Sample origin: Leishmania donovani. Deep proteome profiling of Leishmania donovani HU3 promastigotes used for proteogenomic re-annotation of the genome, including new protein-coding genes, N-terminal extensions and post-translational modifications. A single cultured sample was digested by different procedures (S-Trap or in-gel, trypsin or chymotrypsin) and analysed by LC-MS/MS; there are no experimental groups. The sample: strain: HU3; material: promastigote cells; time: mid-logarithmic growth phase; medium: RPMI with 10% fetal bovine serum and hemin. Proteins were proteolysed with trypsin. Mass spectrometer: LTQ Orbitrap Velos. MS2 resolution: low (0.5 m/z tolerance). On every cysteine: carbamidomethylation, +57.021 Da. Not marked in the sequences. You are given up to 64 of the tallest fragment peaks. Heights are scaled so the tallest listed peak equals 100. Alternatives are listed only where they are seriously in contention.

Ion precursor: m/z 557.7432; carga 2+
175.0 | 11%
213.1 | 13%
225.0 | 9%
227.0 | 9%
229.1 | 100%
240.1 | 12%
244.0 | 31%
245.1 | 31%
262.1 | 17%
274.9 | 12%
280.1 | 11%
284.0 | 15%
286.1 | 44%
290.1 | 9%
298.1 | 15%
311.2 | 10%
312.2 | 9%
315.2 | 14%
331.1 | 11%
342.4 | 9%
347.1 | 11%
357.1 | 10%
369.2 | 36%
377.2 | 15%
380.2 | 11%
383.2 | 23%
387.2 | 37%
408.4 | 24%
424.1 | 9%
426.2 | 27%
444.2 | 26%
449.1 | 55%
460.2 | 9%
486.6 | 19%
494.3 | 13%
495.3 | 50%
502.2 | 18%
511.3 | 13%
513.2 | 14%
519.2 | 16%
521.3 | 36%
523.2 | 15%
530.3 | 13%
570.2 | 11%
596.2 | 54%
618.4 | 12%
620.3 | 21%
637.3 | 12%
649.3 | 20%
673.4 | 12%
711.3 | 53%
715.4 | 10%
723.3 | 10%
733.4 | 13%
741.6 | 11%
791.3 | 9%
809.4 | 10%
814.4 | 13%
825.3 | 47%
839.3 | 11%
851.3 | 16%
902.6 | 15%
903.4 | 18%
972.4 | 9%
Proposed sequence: AAFNDFCNR (99%)
PTMs: only the fixed ones
Explained intensity: 21%
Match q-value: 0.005
Measured neutral mass: 1113.472 Da
Stretches of unproven order: C7-N8
Ions assigned:
- y(1), 175.0
- a(3), 262.1
- b(3), 290.1
- y(3), 449.1
- b(5), 519.2
- y(4), 596.2
- y(5), 711.3
- y(6), 825.3
- y(7), 972.4